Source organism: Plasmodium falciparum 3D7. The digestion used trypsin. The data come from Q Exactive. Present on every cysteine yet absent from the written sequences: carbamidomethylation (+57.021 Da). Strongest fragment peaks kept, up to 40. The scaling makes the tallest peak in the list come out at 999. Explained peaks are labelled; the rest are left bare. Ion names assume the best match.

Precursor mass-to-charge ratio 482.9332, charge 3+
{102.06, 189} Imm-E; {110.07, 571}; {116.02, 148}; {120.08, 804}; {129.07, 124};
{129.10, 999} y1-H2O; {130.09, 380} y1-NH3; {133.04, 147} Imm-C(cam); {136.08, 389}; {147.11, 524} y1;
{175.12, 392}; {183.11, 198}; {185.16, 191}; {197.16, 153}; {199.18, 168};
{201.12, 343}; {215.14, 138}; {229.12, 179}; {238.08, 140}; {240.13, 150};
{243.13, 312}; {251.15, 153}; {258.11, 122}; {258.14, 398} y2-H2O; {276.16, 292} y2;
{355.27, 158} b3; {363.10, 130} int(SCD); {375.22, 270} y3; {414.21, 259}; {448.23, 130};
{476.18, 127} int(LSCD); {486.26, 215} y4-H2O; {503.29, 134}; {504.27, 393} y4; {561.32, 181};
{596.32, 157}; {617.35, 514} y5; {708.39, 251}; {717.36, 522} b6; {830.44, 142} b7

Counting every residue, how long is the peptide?
12 residues in total.

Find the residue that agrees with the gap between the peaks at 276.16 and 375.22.
The residue matching the gap of 99.06 is valine (V), residue mass 99.07.

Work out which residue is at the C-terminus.
K, lysine.

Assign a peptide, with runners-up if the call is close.
KLLSCDLIEVEK - 99%